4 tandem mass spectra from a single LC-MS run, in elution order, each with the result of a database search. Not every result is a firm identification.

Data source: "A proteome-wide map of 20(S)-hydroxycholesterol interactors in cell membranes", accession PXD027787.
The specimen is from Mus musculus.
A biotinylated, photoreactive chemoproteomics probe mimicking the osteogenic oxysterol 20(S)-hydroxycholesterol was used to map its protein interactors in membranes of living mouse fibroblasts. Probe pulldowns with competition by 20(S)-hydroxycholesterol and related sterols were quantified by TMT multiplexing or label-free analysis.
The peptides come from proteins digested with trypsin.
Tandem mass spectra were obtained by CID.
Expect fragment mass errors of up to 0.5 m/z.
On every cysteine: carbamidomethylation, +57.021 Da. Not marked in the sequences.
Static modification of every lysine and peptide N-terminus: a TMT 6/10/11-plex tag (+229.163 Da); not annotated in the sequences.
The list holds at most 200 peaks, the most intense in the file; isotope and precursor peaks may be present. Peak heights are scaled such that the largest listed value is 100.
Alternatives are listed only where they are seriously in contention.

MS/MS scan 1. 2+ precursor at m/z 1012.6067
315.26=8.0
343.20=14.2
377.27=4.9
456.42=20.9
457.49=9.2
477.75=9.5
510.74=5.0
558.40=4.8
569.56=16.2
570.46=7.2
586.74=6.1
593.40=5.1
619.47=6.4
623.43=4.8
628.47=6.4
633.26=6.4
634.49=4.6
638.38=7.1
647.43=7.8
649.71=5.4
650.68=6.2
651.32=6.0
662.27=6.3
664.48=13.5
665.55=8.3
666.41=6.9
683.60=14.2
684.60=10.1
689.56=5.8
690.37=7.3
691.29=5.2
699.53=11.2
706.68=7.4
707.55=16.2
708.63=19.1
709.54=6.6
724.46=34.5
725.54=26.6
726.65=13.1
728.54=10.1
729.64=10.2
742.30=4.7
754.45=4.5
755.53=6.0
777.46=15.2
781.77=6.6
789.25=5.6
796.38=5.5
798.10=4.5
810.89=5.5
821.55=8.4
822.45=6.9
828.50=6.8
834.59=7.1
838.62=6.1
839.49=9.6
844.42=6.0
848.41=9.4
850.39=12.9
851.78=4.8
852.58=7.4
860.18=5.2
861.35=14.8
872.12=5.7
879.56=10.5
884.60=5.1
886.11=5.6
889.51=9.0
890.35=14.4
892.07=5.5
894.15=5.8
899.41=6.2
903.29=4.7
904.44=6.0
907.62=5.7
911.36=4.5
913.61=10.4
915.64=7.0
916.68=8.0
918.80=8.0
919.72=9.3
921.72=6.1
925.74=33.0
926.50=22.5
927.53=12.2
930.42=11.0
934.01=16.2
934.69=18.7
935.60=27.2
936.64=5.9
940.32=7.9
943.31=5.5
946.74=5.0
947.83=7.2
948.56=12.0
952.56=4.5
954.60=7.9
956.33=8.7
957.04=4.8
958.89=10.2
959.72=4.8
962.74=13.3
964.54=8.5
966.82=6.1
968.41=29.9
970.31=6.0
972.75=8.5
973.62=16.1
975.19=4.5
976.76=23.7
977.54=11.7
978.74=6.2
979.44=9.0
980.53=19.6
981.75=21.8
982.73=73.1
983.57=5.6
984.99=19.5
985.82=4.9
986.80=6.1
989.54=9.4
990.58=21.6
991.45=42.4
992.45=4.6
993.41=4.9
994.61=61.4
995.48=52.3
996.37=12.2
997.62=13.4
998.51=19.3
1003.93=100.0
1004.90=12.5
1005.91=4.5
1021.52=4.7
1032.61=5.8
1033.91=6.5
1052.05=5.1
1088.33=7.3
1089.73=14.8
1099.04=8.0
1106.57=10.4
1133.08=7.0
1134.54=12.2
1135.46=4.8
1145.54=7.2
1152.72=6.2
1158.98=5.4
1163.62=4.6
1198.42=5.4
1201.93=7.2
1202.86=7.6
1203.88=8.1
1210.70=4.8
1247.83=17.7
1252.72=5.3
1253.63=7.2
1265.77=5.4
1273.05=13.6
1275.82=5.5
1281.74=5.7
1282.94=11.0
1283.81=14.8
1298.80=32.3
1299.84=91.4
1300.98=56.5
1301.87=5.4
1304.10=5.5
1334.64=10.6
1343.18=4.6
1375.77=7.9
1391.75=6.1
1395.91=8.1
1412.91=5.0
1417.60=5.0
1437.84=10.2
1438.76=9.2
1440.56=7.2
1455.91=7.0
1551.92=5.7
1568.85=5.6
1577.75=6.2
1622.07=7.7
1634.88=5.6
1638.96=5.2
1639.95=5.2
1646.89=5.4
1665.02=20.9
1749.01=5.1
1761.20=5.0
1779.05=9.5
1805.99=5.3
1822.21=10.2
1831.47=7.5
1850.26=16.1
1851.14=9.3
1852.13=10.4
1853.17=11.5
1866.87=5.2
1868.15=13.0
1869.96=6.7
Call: ILIRPLYSN[+0.9840]PPLNGAR
Estimated confidence: 85%
Alternative assignments: ILIRPLYSNPPLNGAR via the M+1 peak, 5%
Backbone bonds with an ion: 10 of 15 | Source protein: Aspartate aminotransferase, mitochondrial (Got2, P05202)
Interpreted peaks under the best match: 1003.93 = precursor-H2O++, 1299.84 = y12, 1300.98 = y12 13C, 724.46 = y7, 925.74 = b15++, 935.60 = b6, 725.54 = b4, 926.50 = y9, 456.42 = b2, 708.63 = b4-NH3, 569.56 = b3, 707.55 = b4-H2O, 1850.26 = b15, 1089.73 = y10, 1283.81 = b9-NH3, 343.20 = b1, 726.65 = b4 13C, 927.53 = y9 13C, 1437.84 = y13-H2O, 728.54 = y13++, 839.49 = y8, 1779.05 = b14, 1851.14 = b15 13C, 315.26 = a1, 570.46 = b3 13C, 1455.91 = y13, 709.54 = b4-NH3 13C, 936.64 = b6 13C, 1281.74 = y12-H2O, 907.62 = a6, 1551.92 = y14-NH3, 1568.85 = y14

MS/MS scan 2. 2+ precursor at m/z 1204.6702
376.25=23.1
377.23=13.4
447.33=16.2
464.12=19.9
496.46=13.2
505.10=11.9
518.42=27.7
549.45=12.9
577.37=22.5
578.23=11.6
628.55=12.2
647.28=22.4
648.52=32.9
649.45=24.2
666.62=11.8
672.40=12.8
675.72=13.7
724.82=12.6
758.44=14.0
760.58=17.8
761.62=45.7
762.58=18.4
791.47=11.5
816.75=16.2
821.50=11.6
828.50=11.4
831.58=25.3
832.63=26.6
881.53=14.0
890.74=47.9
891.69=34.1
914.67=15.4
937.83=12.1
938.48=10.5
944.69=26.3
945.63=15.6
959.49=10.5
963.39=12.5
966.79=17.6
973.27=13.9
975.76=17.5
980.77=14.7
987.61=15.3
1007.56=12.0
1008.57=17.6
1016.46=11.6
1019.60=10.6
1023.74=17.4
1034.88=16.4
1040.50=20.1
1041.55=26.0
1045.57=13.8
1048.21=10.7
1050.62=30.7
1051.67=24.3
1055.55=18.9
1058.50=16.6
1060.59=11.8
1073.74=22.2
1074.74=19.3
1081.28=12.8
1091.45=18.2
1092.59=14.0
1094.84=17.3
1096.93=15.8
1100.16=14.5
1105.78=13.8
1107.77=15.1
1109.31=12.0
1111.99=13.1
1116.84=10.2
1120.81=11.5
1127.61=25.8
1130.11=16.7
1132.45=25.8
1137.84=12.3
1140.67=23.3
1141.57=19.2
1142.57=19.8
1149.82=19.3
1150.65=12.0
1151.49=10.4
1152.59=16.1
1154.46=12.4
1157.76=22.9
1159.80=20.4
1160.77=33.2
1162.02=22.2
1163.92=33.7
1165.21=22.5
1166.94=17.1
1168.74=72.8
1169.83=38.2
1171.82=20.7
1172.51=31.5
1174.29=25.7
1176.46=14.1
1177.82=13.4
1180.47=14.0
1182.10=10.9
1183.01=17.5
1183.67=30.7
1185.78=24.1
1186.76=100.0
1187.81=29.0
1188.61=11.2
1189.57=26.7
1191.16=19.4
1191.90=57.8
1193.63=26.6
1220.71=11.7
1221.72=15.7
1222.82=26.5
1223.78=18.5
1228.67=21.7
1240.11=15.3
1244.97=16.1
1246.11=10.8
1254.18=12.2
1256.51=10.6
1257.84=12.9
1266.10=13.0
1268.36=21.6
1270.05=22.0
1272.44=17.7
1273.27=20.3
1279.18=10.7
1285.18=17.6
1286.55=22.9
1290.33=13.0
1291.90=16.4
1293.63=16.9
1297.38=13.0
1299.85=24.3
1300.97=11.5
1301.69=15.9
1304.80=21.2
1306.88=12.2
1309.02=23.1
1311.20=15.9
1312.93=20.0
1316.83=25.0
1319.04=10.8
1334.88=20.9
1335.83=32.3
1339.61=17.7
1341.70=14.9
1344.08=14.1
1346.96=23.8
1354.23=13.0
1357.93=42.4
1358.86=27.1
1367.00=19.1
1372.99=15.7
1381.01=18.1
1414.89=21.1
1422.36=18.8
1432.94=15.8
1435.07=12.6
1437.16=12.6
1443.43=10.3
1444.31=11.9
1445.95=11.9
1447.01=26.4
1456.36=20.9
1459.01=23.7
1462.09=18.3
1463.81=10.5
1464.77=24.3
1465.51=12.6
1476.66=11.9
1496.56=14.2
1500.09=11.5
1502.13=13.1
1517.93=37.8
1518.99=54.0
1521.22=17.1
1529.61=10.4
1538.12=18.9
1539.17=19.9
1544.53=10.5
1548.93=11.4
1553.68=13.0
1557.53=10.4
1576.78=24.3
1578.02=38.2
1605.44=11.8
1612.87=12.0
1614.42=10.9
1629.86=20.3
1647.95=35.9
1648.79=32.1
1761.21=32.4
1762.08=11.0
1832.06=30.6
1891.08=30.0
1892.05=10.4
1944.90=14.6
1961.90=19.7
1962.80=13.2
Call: FSLALECGN[+0.9840]IEIALEAAK
Estimated confidence: 60%
Alternative assignments: FSLALECGNIEIALEAAK via the M+1 peak, 30%
Source protein: Coatomer subunit alpha (Copa, Q8CIE6)
Interpreted peaks under the best match: 1186.76 = y9, 1518.99 = y12, 890.74 = b6, 761.62 = b5, 1578.02 = b12, 1647.95 = y13, 891.69 = b6 13C, 648.52 = b4, 1761.21 = y14, 1335.83 = b10, 1648.79 = y13 13C, 1050.62 = b7, 1832.06 = y15, 1891.08 = b15, 1187.81 = y9 13C, 518.42 = y3, 1358.86 = y11, 944.69 = y7, 831.58 = y6, 1464.77 = b11, 1051.67 = b7 13C, 577.37 = b3, 1073.74 = y8, 1074.74 = y8 13C, 762.58 = b5 13C, 760.58 = y5, 447.33 = y2, 945.63 = y7 13C, 1107.77 = b8, 549.45 = a3, 1892.05 = b15 13C

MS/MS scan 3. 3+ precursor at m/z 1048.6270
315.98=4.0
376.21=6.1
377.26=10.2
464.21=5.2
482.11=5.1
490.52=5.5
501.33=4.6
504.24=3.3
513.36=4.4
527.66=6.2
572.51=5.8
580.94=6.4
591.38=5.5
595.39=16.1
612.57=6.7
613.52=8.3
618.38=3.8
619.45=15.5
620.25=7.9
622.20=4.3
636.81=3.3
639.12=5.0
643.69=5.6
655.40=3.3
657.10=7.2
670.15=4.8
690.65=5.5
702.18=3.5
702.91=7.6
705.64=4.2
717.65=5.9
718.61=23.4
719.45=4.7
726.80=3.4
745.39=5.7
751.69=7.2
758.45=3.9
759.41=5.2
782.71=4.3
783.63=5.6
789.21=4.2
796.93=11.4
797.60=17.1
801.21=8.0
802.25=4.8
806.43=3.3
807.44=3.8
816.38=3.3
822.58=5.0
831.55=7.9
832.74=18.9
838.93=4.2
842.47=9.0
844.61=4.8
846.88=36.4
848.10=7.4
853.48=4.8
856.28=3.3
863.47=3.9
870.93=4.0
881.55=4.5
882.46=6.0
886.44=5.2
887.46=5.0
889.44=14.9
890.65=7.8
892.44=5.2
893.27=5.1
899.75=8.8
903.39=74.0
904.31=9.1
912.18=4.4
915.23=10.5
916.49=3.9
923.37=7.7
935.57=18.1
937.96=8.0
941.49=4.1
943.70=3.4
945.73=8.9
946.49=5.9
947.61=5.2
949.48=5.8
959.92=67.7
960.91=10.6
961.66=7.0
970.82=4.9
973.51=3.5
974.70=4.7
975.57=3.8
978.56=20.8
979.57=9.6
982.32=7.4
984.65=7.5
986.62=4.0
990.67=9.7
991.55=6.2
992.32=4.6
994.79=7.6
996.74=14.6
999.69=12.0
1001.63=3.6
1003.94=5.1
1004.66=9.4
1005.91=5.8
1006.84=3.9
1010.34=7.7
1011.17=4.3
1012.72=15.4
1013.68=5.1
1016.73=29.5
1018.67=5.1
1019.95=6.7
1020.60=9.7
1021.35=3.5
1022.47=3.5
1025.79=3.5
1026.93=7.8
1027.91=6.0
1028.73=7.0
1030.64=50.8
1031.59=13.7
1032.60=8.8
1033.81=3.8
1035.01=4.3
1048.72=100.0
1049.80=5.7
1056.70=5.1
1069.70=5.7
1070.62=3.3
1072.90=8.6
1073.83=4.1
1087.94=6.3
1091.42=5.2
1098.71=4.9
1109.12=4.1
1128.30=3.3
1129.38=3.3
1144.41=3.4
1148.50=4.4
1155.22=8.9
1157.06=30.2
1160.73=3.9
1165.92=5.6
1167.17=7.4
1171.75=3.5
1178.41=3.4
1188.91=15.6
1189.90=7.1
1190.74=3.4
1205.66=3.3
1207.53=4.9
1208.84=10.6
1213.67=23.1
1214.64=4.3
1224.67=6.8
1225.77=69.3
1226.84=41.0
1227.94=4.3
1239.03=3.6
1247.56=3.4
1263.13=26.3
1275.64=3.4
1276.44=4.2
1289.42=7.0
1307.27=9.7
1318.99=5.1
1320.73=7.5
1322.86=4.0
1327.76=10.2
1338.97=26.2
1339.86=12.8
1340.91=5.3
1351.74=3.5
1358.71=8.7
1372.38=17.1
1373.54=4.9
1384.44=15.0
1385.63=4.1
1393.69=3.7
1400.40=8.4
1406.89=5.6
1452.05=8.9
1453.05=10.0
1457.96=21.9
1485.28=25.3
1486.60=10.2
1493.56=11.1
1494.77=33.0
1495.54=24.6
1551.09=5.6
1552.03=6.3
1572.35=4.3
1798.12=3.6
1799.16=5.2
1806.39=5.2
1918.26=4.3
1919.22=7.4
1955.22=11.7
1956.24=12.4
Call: FLEVIKPFCVILPEIQ[+0.9840]KPER
Estimated confidence: 60%
Alternative assignments: FLEVIKPFCVILPEIQKPER via the M+1 peak, 30%
Source protein: Protein transport protein Sec61 subunit alpha isoform 1 (Sec61a1, P61620)
Interpreted peaks under the best match: 903.39 = b11++, 959.92 = b12++, 846.88 = b10++, 1157.06 = y15++, 1263.13 = y17++, 1485.28 = b19++, 718.61 = b4, 1213.67 = y16++, 978.56 = y14++, 1372.38 = b17++, 1188.91 = b6, 619.45 = b3, 1384.44 = y19++, 1208.84 = y8-H2O, 1327.76 = y18++, 377.26 = b1, 1453.05 = y10, 1072.90 = b14++, 831.55 = b5, 620.25 = b3 13C, 1189.90 = b6 13C, 1552.03 = y11, 490.52 = b2, 719.45 = b4 13C, 1918.26 = b12, 758.45 = y4

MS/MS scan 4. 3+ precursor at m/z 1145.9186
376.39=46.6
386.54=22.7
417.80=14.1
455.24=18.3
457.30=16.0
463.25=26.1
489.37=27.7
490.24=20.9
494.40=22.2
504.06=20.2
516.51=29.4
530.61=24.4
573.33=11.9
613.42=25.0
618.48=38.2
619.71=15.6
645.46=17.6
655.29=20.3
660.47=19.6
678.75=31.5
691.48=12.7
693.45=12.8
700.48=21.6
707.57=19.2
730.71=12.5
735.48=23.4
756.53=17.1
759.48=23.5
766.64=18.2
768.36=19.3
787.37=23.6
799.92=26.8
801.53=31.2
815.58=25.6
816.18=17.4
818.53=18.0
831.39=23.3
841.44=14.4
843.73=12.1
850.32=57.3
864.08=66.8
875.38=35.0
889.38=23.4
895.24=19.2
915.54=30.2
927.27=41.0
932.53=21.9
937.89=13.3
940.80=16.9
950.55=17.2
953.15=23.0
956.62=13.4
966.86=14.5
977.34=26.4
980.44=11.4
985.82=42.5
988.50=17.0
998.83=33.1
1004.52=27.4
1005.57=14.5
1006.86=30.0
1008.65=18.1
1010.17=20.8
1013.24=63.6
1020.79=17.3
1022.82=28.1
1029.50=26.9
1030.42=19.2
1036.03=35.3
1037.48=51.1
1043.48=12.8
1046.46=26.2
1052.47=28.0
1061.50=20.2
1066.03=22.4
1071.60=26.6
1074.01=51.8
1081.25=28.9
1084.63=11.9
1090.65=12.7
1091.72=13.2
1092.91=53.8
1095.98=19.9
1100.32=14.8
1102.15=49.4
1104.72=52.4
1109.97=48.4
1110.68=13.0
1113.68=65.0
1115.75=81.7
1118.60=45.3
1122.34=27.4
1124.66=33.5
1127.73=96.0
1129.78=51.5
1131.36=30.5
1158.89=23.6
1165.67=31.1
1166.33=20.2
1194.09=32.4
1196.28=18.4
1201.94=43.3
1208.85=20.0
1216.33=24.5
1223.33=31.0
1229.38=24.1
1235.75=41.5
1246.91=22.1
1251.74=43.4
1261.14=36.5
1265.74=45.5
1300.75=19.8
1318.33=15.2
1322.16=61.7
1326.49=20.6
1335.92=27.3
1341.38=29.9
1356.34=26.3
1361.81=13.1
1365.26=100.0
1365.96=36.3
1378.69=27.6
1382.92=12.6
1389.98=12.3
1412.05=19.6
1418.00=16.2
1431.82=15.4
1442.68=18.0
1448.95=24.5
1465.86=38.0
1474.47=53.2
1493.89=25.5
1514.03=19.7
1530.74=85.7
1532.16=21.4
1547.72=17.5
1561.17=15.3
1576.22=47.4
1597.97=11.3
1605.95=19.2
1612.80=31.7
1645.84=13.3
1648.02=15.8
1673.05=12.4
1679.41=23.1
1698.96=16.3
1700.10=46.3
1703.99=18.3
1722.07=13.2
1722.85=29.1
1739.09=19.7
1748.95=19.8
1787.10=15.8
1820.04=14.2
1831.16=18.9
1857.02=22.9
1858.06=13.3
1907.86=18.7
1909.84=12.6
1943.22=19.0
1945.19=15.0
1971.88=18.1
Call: FAQENELM[+15.9949]FLETSALTGENVEEAFLK via the M+1 peak
Estimated confidence: 25%
Alternative assignments: FAQEN[+0.9840]ELM[+15.9949]FLETSALTGENVEEAFLK, 20%; FAQ[+0.9840]ENELM[+15.9949]FLETSALTGENVEEAFLK, 5%; FAQENELM[+15.9949]FLETSALTGEN[+0.9840]VEEAFLK, 5%
Interpreted peaks under the best match: 1530.74 = b25++, 376.39 = y1, 985.82 = b15++, 1235.75 = b20++, 618.48 = y3-H2O, 1465.86 = y11, 1365.96 = y22++, 1036.03 = b16++, 489.37 = y2, 1857.02 = b14, 1061.50 = b7, 707.57 = y4, 818.53 = y5-H2O, 1698.96 = b12, 1858.06 = b14 13C